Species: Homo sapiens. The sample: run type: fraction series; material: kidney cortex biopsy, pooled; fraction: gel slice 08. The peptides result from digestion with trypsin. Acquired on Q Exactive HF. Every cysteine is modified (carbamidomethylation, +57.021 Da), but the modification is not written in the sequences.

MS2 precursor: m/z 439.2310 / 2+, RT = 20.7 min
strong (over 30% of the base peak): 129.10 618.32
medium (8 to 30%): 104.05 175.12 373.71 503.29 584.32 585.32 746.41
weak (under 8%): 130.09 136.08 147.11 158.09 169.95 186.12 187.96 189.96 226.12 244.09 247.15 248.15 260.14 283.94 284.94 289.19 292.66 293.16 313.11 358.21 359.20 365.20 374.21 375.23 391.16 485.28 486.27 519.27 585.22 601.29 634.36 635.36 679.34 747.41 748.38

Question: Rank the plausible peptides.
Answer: MKDQSLR
Reliability: almost certain

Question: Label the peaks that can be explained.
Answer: 104.05 = imm(M), 158.09 = y1-NH3, 175.12 = y1, 260.14 = b2, 358.21 = y3-NH3, 365.20 = y6-NH3++, 373.71 = y6++, 375.23 = y3, 485.28 = y4-H2O, 486.27 = y4-NH3, 503.29 = y4, 601.29 = y5-NH3, 618.32 = y5, 746.41 = y6

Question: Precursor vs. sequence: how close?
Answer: Calculated m/z: 439.2316; error: -1.5 ppm.

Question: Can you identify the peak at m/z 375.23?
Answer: m/z 375.23 is y3: the last 3 residues (SLR), charge 1+.

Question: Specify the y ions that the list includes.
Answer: y1, y3, y4, y5 and y6.

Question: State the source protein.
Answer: Protein phosphatase 1 regulatory subunit 21 (PPP1R21, Q6ZMI0), residues 47 to 53.